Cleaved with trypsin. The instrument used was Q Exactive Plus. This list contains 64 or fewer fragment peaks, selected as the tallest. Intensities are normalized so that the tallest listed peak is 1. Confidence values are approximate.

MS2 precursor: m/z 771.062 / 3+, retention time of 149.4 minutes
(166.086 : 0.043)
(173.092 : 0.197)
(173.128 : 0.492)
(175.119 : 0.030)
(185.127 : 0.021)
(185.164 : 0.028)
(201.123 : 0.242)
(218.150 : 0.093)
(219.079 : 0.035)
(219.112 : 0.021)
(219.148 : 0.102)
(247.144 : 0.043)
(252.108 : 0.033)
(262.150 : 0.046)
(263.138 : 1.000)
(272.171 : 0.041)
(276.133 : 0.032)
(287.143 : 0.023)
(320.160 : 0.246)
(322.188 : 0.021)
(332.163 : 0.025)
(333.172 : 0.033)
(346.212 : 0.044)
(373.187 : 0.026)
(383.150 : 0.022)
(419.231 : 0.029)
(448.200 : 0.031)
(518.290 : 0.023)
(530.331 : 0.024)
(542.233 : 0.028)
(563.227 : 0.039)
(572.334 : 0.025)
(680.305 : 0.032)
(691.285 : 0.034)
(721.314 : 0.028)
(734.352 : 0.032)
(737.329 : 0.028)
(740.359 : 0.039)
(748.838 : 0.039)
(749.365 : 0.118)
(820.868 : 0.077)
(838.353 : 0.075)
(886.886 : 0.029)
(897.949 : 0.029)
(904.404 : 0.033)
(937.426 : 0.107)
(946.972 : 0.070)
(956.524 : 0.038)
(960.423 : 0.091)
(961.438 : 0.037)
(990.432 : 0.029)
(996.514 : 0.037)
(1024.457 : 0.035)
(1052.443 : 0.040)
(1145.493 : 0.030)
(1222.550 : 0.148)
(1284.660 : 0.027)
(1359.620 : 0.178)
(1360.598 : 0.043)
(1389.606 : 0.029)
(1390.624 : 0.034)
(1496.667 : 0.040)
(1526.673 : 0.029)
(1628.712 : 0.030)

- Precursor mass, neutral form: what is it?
  Subtract 1.00728 from the m/z and multiply the result by 3: 2310.164 Da.

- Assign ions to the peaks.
  y2 = 218.150 | y3 = 333.172 | y4 = 448.200 | y5 = 563.227 | y6 = 691.285 | y7 = 838.353 | y8 = 937.426 | y9 = 1052.443 | y11 = 1222.550 | y12 = 1359.620 | y12(2+) = 680.305 | y13 = 1496.667 | y13(2+) = 748.838 | y17(2+) = 946.972 | y18(2+) = 996.514 | b2 = 173.092 | b3 = 320.160 | b4 = 419.231 | b5 = 518.290 | y2-NH3 = 201.123 | int. ALH = 322.188 | int. FVV = 346.212

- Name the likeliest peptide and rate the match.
  TAFVVIALHHGLDVFQDDDAK
P(correct): 99%

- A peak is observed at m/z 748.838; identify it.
  The signal at m/z 748.838 is annotated y13(2+): the last 13 residues (HHGLDVFQDDDAK), charge 2+.